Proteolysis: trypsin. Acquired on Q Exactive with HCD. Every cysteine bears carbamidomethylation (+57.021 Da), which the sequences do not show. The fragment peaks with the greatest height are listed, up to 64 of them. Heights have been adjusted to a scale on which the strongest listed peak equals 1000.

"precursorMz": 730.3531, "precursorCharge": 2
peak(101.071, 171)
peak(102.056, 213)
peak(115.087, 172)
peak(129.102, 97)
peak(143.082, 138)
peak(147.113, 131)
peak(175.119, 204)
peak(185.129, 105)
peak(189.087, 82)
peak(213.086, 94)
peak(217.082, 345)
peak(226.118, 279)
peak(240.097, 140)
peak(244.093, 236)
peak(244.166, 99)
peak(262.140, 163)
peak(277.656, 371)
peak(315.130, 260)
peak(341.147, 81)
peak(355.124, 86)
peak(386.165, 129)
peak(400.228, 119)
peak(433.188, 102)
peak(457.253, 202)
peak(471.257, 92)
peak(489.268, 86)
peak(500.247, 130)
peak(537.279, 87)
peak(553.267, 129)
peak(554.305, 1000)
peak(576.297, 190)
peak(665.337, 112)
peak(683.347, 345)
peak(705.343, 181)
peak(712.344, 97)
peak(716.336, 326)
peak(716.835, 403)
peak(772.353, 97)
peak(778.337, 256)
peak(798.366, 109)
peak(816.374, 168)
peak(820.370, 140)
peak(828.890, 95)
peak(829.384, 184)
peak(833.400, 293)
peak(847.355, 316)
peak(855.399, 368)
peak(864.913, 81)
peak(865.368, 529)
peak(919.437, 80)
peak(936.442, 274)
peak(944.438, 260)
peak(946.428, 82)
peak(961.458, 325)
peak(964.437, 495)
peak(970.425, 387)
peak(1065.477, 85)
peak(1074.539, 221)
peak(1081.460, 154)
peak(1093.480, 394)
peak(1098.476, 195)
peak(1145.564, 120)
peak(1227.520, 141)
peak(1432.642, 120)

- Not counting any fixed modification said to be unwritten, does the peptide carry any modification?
  No, nothing to report.

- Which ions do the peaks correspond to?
  m/z 147.113: y1
m/z 262.140: y2
m/z 489.268: y5
m/z 576.297: y6
m/z 705.343: y7
m/z 833.400: y8
m/z 961.458: y9
m/z 1074.539: y10
m/z 1145.564: y11
m/z 143.082: b2
m/z 315.130: b4
m/z 386.165: b5
m/z 129.102: y1-H2O
m/z 471.257: y5-H2O
m/z 816.374: y8-NH3
m/z 944.438: y9-NH3
m/z 115.087: a2
m/z 244.093: internal-AGD
m/z 101.071: Q immonium
m/z 102.056: E immonium

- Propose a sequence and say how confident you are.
  - AAGDALQQESGAVDK	99%

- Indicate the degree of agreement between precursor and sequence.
  m/z (calc) = 730.3548; error = -2.3 ppm.

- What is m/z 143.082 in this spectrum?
  m/z 143.082, ion b2, the first 2 residues (AA), charge 1+.

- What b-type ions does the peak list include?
  b2, b4 and b5.

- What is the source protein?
  Probable RNA polymerase II nuclear localization protein SLC7A6OS (SLC7A6OS, A0A8V0ZSX5, Gallus gallus), residues 141 to 155.